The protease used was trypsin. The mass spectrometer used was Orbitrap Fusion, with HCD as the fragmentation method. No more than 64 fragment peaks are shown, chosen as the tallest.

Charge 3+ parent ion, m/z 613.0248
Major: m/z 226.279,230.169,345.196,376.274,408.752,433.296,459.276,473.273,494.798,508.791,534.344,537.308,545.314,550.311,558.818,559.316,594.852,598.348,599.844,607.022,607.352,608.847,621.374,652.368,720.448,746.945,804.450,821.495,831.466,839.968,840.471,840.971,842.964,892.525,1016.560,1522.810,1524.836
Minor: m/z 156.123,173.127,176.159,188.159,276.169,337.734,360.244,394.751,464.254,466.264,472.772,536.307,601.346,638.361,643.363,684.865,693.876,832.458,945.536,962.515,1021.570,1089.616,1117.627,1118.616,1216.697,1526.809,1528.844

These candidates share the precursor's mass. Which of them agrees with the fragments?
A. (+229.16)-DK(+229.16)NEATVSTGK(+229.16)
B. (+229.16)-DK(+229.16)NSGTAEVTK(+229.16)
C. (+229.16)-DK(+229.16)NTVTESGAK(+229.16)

A
The b and y ions that match come to 20 for A, 5 for B and 6 for C.

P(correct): 0.99
Fragment ions:
ion	m/z
cleaved tag	230.17
b1	345.20
y1	376.27
b3++	408.75
y2	433.30
b4++	473.27
b5++	508.79
y3	534.34
b6-H2O++	550.31
b6++	559.32
b7-H2O++	599.84
internal K(+229.16)NE	601.35
p-H2O+++	607.02
p-NH3+++	607.35
b7++	608.85
y4	621.37
b8-H2O++	643.36
b8++	652.37
b9-H2O++	693.88
y5	720.45
y10++	746.95
y6	821.50
y7	892.53
b4	945.54
b5	1016.56
y8	1021.57
b6	1117.63
b7	1216.70